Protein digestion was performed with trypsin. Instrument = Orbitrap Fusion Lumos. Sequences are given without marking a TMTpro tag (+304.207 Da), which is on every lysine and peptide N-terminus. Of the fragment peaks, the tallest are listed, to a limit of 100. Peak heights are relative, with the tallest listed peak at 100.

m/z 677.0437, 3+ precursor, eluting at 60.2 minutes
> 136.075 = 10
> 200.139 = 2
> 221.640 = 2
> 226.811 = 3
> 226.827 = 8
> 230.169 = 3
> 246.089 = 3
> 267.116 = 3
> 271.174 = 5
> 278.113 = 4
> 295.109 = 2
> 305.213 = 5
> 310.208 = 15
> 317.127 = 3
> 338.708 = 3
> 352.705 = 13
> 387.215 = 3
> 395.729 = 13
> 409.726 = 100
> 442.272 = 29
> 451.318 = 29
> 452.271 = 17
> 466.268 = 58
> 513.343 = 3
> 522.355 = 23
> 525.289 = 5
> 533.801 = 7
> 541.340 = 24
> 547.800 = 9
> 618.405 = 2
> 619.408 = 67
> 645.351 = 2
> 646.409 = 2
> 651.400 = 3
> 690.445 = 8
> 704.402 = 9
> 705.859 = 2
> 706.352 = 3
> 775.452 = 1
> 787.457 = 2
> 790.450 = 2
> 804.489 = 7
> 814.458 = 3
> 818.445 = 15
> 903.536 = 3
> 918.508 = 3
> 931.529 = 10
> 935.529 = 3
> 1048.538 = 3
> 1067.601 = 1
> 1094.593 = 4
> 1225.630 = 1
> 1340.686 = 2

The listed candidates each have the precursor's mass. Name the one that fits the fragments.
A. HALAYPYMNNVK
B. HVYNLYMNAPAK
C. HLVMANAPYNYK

Pick B, HVYNLYMNAPAK. b and y ions matched to peaks: 3 for A, 21 for B and 3 for C.

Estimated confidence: 99%
Matched peaks:
* 451.318 = y1
* 522.355 = y2
* 619.408 = y3
* 310.208 = y3(2+)
* 690.445 = y4
* 804.489 = y5
* 935.529 = y6
* 442.272 = b1
* 221.640 = b1(2+)
* 541.340 = b2
* 271.174 = b2(2+)
* 704.402 = b3
* 352.705 = b3(2+)
* 818.445 = b4
* 409.726 = b4(2+)
* 931.529 = b5
* 466.268 = b5(2+)
* 1094.593 = b6
* 547.800 = b6(2+)
* 1225.630 = b7
* 705.859 = b9(2+)
* 787.457 = y5-17
* 918.508 = y6-17
* 513.343 = a2
* 790.450 = a4
* 903.536 = a5
* 246.089 = int MN
* 267.116 = int YM-28
* 278.113 = int YN
* 295.109 = int YM
* 317.127 = int MNA
* 136.075 = imm(Y)
* 305.213 = cleaved tag